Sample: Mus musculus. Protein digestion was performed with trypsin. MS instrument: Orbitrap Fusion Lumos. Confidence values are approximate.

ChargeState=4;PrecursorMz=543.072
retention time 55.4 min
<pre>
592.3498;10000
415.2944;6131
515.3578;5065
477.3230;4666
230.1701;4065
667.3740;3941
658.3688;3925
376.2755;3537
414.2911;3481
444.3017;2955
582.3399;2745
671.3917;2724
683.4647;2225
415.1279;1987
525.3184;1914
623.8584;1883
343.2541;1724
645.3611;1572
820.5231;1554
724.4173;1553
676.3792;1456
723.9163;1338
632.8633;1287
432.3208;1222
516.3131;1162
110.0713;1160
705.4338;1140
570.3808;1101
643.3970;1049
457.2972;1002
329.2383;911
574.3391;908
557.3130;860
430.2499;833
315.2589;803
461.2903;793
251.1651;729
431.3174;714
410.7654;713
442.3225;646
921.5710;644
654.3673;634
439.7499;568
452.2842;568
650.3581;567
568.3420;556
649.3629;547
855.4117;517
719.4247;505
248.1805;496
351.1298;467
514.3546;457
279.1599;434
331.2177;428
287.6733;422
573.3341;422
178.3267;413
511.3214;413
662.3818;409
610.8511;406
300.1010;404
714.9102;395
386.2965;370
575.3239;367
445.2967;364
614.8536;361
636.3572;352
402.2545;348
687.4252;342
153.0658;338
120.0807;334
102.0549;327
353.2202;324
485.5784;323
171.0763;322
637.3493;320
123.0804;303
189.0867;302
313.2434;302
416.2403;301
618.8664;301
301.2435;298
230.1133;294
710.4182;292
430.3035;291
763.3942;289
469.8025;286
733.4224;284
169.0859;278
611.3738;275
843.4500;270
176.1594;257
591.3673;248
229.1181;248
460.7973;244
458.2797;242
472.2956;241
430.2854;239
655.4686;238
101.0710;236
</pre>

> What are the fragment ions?
y3 = 592.35 | y2 = 477.32 | intact tag = 230.17 | b10-18^2 = 667.37 | y1 = 376.28 | b8^2 = 582.34 | b4 = 683.46 | b7^2 = 525.32 | b9-18^2 = 623.86 | b5 = 820.52 | b11-18^2 13C = 724.42 | b10^2 = 676.38 | b11-18^2 = 723.92 | b9^2 = 632.86 | b7-18^2 = 516.31 | H immonium = 110.07 | y4 = 705.43 | b3 = 570.38 | b2 = 457.30 | b1 = 329.24 | y3-18 = 574.34 | b6^2 = 461.29 | b5^2 = 410.77 | b6 = 921.57 | b6-18^2 = 452.28 | y3-18^2 = 287.67 | b8-18^2 = 573.33 | y3-17 = 575.32 | b5-17^2 = 402.25 | y4-18 = 687.43 | y4^2 = 353.22 | int(TS-18) = 171.08 | int(TS) = 189.09 | a1 = 301.24 | int(TQ) = 230.11 | int(IN[Deamidated]) = 229.12 | a4 = 655.47 | Q immonium = 101.07

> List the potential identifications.
[TMT6plex]-VQLLHTQNTSLIN[Deamidated]TK[TMT6plex]
Assignment confidence: high, 99%

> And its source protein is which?
Myosin-2 (Myh2, G3UW82), residues 1720 to 1734; it is shared, with other genes numbering 3.

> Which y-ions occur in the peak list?
y1, y2, y3 and y4.